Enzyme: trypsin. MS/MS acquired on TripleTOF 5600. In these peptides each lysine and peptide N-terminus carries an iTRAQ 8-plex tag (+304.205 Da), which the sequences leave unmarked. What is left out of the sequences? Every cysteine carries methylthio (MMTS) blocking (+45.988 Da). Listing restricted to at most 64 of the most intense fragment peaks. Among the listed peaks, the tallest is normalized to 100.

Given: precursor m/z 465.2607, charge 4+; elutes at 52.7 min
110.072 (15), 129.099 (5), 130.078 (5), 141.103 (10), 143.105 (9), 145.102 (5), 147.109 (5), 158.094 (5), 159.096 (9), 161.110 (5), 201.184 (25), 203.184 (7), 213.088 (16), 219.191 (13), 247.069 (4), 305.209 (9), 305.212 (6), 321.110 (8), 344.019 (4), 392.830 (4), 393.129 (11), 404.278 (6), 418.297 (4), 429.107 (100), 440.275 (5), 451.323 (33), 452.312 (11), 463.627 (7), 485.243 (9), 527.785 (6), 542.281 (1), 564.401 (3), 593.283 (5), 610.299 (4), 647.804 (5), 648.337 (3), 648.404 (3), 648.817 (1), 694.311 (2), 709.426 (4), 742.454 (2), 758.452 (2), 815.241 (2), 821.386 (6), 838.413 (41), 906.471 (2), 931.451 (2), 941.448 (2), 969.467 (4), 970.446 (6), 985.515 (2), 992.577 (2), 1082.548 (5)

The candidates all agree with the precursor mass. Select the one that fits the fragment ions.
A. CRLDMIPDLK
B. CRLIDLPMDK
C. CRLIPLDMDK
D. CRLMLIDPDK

(A)
b and y ions matched in the spectrum: 8 for A, 2 for B, 2 for C and 2 for D.

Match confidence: almost certain, 99%
What each peak is: 305.212: intact tag | 451.323: y1 | 485.243: b5 2+ | 564.401: y2 | 593.283: b2-NH3 | 610.299: b2 | 647.804: b8 2+ | 821.386: b4-NH3 | 838.413: b4 | 969.467: b5 | 1082.548: b6